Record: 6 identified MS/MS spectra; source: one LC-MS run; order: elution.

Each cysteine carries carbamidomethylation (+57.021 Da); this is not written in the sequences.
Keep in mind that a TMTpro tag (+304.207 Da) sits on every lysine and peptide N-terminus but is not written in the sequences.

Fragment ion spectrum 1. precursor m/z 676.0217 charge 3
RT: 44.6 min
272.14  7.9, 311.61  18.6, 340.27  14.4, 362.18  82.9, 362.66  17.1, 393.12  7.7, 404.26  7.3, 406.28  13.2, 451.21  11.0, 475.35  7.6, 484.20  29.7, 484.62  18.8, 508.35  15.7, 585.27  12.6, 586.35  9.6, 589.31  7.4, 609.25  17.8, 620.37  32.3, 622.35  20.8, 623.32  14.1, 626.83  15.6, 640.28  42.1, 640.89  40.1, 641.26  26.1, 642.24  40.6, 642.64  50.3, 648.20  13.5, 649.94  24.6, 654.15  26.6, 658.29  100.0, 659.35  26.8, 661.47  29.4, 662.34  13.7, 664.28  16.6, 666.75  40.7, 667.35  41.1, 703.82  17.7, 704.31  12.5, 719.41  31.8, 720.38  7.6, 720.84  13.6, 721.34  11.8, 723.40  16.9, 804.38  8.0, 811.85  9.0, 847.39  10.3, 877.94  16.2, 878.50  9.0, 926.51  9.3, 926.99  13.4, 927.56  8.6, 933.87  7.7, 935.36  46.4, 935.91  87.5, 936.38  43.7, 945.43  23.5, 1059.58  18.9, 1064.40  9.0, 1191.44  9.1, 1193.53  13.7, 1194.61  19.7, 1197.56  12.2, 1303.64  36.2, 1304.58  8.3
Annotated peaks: y2+ +PR = 272.14 | y5+ +PPR = 622.35 | y6+ +T = 723.40 | y8++ +ED = 484.20 | y12++ = 703.82 | y14++ +SE = 811.85 | b1+ +V = 404.26 | b3+ +SE = 620.37 | b4+ +V = 719.41 | b7+ +PQD = 1059.58 | b9+ +ED = 1303.64 | b13++ = 877.94 | y8-H2O++ = 475.35 | y10-NH3+ = 1193.53 | b14++ or b6-H2O+ = 926.51 | b4+ M+1 = 720.38 | b9+ M+1 = 1304.58
Best hit: VSEVPQDEDTPPRPR 99%

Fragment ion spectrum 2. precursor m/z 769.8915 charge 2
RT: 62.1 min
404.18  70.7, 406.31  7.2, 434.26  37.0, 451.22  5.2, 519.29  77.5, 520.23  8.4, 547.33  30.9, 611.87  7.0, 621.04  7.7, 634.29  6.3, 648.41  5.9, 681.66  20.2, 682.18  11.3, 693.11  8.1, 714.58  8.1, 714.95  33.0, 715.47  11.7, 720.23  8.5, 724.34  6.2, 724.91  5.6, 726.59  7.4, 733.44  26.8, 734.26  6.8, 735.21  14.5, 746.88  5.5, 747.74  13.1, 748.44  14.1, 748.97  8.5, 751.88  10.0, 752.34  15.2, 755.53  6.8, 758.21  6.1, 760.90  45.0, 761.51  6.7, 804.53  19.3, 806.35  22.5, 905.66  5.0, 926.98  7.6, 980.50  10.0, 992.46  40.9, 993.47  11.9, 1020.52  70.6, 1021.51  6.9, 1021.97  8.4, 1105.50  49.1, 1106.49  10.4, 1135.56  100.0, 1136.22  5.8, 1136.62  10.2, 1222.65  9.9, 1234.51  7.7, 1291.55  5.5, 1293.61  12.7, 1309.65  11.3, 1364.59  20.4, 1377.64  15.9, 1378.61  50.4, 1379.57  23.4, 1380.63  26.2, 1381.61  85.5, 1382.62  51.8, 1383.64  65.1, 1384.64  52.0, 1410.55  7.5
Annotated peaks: y4+ = 404.18 | y5+ +D = 519.29 | y6+ +D = 634.29 | y7+ +T = 735.21 | y8+ +A = 806.35 | y9+ +W = 992.46 | y10+ +L = 1105.50 | b1+ +E = 434.26 | b2+ +L = 547.33 | b3+ +W = 733.44 | b4+ +A = 804.53 | b5+ +T = 905.66 | b6+ +D = 1020.52 | b7+ +D = 1135.56 | b8+ +S = 1222.65 | b9+ +A = 1293.61 | b10+ +A = 1364.59 | b3-H2O+ = 715.47 | a1+ = 406.31 | prec-H2O++ = 760.90 | y5+ M+1 = 520.23 | b3+ M+1 = 734.26 | y9+ M+1 = 993.47 | b6+ M+1 = 1021.51 | y10+ M+1 = 1106.49
Best hit: ELWATDDSAAR 99%

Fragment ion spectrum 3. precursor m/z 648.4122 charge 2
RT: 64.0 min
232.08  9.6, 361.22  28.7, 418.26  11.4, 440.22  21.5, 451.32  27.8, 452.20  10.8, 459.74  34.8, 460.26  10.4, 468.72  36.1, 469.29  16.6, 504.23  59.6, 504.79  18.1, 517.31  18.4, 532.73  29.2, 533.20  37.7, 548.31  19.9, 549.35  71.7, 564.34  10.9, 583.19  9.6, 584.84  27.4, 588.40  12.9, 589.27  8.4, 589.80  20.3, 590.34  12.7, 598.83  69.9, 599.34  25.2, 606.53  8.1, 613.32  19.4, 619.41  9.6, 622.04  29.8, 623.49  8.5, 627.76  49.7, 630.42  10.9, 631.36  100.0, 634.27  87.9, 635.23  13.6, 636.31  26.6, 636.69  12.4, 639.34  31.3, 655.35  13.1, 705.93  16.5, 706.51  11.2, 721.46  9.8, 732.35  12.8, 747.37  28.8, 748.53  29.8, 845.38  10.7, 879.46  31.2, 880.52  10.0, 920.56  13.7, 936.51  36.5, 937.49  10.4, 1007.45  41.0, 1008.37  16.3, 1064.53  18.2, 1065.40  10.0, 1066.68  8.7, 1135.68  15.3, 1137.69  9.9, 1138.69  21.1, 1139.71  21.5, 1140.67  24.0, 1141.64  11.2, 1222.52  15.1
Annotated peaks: y1+ +K = 451.32 | y2+ +L = 564.34 | y4+ +AL = 748.53 | y6+ +GD = 920.56 | b3+ +AGD = 548.31 | b4+ +A = 619.41 | b5+ +L = 732.35 | b6+ +L = 845.38 | prec-H2O++ = 639.34 | y1+ M+1 = 452.20
Best hit: AGDALLK 90%

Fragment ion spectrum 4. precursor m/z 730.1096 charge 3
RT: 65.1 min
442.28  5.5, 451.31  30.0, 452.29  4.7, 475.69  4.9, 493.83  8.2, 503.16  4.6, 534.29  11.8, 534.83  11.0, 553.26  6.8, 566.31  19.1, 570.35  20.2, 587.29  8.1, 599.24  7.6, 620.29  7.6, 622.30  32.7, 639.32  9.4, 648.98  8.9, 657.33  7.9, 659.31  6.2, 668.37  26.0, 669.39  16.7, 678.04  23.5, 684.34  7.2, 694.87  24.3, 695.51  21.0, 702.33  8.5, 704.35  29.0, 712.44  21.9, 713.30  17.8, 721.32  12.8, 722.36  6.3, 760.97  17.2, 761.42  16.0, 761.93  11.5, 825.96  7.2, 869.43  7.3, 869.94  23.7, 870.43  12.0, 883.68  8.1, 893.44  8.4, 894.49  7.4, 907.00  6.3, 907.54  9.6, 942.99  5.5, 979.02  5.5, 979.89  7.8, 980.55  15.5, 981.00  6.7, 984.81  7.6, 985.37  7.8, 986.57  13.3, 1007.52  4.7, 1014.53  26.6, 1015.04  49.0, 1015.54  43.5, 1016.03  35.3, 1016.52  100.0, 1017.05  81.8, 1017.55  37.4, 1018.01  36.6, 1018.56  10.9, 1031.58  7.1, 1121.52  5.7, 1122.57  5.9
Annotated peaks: y1+ +K = 451.31 | y2+ +K = 883.68 | y2++ = 442.28 | y7++ = 712.44 | y8++ +P = 760.97 | y10++ +YE = 907.00 | b3+ +AYE = 668.37 | b5+ +PQ = 893.44 | b7+ +VE = 1121.52 | b10++ +ALK = 869.94 | y1+ M+1 = 452.29
Best hit: AYEPQVEALKK 90%

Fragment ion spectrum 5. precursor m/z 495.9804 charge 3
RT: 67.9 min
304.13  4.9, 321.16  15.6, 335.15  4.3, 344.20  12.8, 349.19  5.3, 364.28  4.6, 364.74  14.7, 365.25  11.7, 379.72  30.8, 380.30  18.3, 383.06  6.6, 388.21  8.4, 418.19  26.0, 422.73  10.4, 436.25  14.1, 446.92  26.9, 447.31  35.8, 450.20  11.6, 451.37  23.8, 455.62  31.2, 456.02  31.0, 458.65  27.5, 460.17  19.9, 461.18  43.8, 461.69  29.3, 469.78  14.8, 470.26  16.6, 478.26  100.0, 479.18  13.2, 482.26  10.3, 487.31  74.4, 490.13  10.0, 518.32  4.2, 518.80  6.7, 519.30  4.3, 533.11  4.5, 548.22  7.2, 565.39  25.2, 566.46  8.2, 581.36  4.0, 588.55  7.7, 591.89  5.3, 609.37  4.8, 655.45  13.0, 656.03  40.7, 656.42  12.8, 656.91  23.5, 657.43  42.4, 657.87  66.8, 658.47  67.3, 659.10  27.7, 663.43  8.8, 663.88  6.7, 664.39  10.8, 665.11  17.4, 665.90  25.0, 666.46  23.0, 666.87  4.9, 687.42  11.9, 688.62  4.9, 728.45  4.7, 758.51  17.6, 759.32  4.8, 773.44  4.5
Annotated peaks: y1+ +K = 451.37 | y2+ +N = 565.39 | y3+ +Y = 728.45 | b3+ +AIV = 588.55 | b4+ +V = 687.42 | b4++ = 344.20 | b5+ +A = 758.51 | b5++ = 379.72 | b7++ +YN = 518.32 | b6++ or a2+ = 461.18 | y2+ M+1 = 566.46 | b4+ M+1 = 688.62 | b5+ M+1 = 759.32
Best hit: AIVVAYNK 90%

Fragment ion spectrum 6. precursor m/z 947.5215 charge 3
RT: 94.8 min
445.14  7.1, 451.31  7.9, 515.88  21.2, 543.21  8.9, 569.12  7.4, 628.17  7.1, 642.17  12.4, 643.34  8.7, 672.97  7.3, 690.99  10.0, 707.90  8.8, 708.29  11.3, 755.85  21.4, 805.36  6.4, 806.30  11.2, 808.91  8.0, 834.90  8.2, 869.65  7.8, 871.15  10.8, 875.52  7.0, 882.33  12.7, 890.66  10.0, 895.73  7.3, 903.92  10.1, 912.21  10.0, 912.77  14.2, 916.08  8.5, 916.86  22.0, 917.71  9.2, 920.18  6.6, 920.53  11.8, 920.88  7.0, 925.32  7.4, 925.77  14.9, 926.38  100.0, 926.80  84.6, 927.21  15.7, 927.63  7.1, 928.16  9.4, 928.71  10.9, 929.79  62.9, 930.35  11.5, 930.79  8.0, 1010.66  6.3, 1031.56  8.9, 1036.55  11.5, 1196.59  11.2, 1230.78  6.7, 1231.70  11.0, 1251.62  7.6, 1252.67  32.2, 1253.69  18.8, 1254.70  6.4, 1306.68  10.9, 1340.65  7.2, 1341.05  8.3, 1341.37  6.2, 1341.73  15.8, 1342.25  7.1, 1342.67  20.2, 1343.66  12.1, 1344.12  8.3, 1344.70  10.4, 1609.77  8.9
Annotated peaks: y1+ +K = 451.31 | y3++ +FK = 515.88 | y5+ +AE = 1230.78 | y7++ +AI = 708.29 | y12++ = 929.79 | y14++ +TL = 1036.55 | b13++ = 806.30 | y12-H2O++ = 920.53
Best hit: M[+15.9949]SDDTLTAVGDAIAEFKK 90%

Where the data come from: The sample originates from Streptomyces formicae. Sample details: material: whole-cell biomass; medium: SFM agar; time: 5 days growth. Proteolytic enzyme: trypsin. Precursors were fragmented using CID; instrument: Orbitrap Eclipse. Fragments were measured at unit resolution, so match them within 0.5 m/z.